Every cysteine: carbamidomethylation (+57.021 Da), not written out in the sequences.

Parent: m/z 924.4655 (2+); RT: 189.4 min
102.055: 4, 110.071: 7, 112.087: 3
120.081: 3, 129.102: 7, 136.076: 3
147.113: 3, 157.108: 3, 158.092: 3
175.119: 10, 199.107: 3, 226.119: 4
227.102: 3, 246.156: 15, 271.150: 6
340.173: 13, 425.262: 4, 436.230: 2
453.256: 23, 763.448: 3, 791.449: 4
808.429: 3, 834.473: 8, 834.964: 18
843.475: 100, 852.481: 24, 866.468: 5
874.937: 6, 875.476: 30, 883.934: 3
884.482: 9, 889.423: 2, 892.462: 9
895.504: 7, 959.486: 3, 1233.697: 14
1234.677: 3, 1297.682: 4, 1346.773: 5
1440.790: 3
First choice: RNS(+79.97)LPQIPM(+15.99)LNLEAR (confidence 0.90)
Monoisotopic mass: 1846.9125 Da | Precursor error: +2.2 ppm | Share of listed intensity explained: 39% | Backbone bonds with an ion: 5 of 14 | Protein: Protein-tyrosine kinase 2-beta (PTK2B, Q14289) | Location: 373-387 | Organism: Homo sapiens | Order not fixed by the main ion series: R1-N2, S3-L4, P5-I7, P8-E13
Fragment annotation: 102.055 (imm(E)) | 112.087 (imm(R-17)) | 157.108 (y1-18) | 158.092 (y1-17) | 175.119 (y1) | 246.156 (y2) | 271.150 (b2) | 340.173 (b3-98) | 453.256 (b4-98) | 791.449 (b7-98) | 875.476 (p-98(2+)) | 889.423 (b7) | 892.462 (p-64(2+)) | 959.486 (y8) | 1233.697 (y11-64) | 1297.682 (y11) | 1346.773 (y12-64)

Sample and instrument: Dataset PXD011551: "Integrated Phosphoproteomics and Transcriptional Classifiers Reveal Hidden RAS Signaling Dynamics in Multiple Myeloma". Taxon: Homo sapiens. The sample: health: multiple myeloma; strain: MM.1S; extract: phosphopeptide enrichment (Fe3+-IMAC). Digestion of the proteins employed trypsin. Setup: Q Exactive Plus, HCD.